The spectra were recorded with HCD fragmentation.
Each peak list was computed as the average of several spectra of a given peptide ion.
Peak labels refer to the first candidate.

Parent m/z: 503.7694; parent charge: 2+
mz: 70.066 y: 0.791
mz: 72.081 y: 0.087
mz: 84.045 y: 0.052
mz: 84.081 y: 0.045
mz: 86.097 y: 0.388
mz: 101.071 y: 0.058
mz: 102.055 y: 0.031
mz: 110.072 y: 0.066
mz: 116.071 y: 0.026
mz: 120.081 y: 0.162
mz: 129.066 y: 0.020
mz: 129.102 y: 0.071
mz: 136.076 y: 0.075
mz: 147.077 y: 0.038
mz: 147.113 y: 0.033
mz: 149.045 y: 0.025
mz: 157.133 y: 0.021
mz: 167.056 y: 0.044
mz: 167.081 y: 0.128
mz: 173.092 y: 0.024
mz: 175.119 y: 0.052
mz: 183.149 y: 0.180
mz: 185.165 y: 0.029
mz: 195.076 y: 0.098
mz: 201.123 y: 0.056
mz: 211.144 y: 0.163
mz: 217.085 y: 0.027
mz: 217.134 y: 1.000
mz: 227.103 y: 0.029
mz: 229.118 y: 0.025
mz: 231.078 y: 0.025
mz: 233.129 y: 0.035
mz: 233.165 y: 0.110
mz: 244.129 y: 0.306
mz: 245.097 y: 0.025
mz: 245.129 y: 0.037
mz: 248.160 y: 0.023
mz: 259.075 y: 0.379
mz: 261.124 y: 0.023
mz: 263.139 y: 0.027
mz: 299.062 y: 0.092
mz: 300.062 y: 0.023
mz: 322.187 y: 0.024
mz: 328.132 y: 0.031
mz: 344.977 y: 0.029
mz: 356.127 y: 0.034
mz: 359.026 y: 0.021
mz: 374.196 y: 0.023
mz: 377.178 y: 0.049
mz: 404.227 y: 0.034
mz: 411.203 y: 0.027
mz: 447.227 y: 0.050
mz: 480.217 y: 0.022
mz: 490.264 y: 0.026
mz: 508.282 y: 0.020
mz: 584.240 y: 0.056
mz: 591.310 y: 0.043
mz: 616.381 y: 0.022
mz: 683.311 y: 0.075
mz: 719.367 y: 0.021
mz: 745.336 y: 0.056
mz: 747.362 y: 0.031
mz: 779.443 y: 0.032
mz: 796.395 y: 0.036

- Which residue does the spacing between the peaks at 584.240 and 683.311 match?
  Between the peaks lies a gap of 99.071, matching valine (V), for which the residue mass is 99.068.

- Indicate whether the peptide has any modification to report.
  No, none to report.

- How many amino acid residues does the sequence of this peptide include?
  11 residues.

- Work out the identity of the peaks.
  y_2 +AG at 147.077, y_7 at 584.240, y_8 +V at 683.311, y_9 +L at 796.395, y_10^2 +P at 447.227, b_2 +LP at 211.144, y_2-H2O at 129.066, a_2 at 183.149, imm. P at 70.066, imm. V at 72.081, imm. E-H2O at 84.045, imm. L/I at 86.097, imm. E at 102.055, imm. H at 110.072

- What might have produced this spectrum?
  LPLVGGHEGAG
Estimated probability: 99%